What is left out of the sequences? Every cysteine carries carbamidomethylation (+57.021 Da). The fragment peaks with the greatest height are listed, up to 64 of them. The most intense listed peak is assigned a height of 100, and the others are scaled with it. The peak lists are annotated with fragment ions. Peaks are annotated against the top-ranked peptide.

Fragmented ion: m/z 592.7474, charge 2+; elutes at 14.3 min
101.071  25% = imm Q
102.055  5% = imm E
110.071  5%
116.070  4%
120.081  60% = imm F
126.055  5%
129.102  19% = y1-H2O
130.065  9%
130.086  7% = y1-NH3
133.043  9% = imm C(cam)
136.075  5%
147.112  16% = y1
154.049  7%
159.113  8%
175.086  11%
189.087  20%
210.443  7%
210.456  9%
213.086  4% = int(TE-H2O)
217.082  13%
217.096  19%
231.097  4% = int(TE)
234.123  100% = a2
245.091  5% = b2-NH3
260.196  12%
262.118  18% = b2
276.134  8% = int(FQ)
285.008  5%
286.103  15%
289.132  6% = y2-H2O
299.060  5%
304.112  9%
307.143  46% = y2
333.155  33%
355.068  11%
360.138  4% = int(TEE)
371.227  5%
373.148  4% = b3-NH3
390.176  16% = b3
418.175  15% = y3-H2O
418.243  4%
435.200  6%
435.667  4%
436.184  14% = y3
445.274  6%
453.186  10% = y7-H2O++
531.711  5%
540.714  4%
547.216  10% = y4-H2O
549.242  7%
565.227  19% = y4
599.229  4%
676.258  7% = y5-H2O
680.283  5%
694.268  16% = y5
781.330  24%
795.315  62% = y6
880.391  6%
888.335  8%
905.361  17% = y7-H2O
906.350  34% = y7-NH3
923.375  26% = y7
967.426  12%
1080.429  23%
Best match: NFQTEEECK - 0.99
Molecular formula: C48H73N13O20S | Error: -1.1 ppm | Share of listed intensity explained: 64% | Bonds covered: 7 of 8 | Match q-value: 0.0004 | Protein match: BPTI/Kunitz domain-containing protein-like (LOC116302195, A0A6P8IKU1) | Termini: one end was not made by the enzyme | Order not fixed by the main ion series: N1-F2

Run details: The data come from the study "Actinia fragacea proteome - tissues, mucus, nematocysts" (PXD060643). Source species: Actinia fragacea. Sample conditions: extract: SDT buffer protein extract, trypsin digest. Cleaved with trypsin. The measurements used Q Exactive HF as the mass spectrometer and HCD for fragmentation.